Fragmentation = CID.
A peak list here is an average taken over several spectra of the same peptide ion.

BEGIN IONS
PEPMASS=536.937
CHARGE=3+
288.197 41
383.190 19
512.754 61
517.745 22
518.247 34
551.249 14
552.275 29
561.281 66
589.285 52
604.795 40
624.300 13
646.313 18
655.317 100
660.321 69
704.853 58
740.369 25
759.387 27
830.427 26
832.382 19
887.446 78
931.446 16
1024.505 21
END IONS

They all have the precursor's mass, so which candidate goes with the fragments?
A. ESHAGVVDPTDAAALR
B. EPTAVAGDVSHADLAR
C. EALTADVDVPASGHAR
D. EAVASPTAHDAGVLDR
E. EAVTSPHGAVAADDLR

Option: E; peptide: EAVTSPHGAVAADDLR.

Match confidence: 0.99
Peaks accounted for: y(2) at 288.197; b(4)-H2O at 383.190; y(10)^2 at 512.754; y(4) at 518.247; y(11)-H2O^2 at 552.275; y(11)^2 at 561.281; y(5) at 589.285; y(12)^2 at 604.795; y(13)-H2O^2 at 646.313; y(13)^2 at 655.317; y(6) at 660.321; y(14)^2 at 704.853; y(15)^2 at 740.369; y(7) at 759.387; y(8) at 830.427; b(9)-H2O at 832.382; y(9) at 887.446; b(10)-H2O at 931.446; y(10) at 1024.505